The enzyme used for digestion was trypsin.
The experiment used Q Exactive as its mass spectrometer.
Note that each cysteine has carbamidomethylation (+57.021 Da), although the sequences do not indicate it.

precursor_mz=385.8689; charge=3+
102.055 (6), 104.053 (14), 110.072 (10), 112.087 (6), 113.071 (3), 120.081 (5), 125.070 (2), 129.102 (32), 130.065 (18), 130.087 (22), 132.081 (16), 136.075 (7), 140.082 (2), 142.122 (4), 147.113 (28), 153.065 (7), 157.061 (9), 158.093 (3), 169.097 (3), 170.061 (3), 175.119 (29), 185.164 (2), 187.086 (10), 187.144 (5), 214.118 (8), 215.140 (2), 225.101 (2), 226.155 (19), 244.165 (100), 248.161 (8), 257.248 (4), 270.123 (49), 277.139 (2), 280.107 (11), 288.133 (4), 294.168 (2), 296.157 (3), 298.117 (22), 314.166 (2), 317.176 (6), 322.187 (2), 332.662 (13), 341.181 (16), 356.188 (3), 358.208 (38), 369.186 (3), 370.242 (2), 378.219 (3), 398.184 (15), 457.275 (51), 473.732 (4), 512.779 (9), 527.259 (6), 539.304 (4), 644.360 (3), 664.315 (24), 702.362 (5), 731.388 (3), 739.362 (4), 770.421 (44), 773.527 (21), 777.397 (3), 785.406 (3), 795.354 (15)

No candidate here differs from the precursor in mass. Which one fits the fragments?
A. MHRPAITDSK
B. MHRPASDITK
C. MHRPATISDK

B (MHRPASDITK).

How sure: very high
Identified fragments:
| m/z | ion |
|---|---|
| 147.113 | y_1 |
| 248.161 | y_2 |
| 731.388 | y_7 |
| 512.779 | y_9(2+) |
| 795.354 | b_7 |
| 398.184 | b_7(2+) |
| 129.102 | y_1-H2O |
| 130.087 | y_1-NH3 |
| 104.053 | M immonium |
| 110.072 | H immonium |
| 112.087 | R-NH3 immonium |